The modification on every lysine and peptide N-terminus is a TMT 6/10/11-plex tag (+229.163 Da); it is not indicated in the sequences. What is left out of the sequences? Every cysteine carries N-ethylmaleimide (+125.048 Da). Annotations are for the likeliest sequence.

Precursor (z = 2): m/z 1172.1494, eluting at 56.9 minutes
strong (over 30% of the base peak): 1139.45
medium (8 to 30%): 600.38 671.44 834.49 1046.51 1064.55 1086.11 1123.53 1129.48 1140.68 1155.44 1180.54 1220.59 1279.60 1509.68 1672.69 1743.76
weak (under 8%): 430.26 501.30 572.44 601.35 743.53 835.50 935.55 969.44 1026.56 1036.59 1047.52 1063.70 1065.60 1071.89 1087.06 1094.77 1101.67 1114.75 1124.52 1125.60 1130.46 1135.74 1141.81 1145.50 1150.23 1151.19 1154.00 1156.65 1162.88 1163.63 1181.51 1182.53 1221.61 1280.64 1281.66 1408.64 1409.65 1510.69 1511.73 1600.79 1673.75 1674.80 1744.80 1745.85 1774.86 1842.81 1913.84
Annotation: 430.26 -> b2; 501.30 -> b3; 600.38 -> b4; 601.35 -> b4 M+1; 671.44 -> b5; 743.53 -> y7; 834.49 -> b6; 835.50 -> b6 M+1; 935.55 -> b7; 969.44 -> y9; 1026.56 -> y10; 1036.59 -> a8; 1046.51 -> b8-H2O; 1047.52 -> b8-H2O M+1; 1064.55 -> b8; 1065.60 -> b8 M+1; 1123.53 -> y11; 1124.52 -> y11 M+1; 1135.74 -> a9; 1145.50 -> b9-H2O; 1180.54 -> y12; 1181.51 -> y12 M+1; 1220.59 -> b10; 1221.61 -> b10 M+1; 1279.60 -> y13; 1280.64 -> y13 M+1; 1408.64 -> y14; 1409.65 -> y14 M+1; 1509.68 -> y15; 1510.69 -> y15 M+1; 1600.79 -> b14; 1672.69 -> y16; 1673.75 -> y16 M+1; 1743.76 -> y17; 1744.80 -> y17 M+1; 1774.86 -> b16; 1842.81 -> y18; 1913.84 -> y19
Putative peptide: VTAVAYTEVGPGPESSPVVVR
Estimated probability: 99%
Mods: only the fixed ones
Formula: C102[13C]4H172N25[15N]O33
Matched intensity: 58%
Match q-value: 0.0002
From protein: Receptor-type tyrosine-protein phosphatase S (Ptprs, B0V2N1)
Organism: Mus musculus

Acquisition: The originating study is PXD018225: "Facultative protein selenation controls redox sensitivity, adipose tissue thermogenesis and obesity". The biological source of the sample is Mus musculus. Proteolytic enzyme: trypsin. Run on LTQ Orbitrap Velos, fragmented with CID. MS2 resolution: low (0.5 m/z tolerance).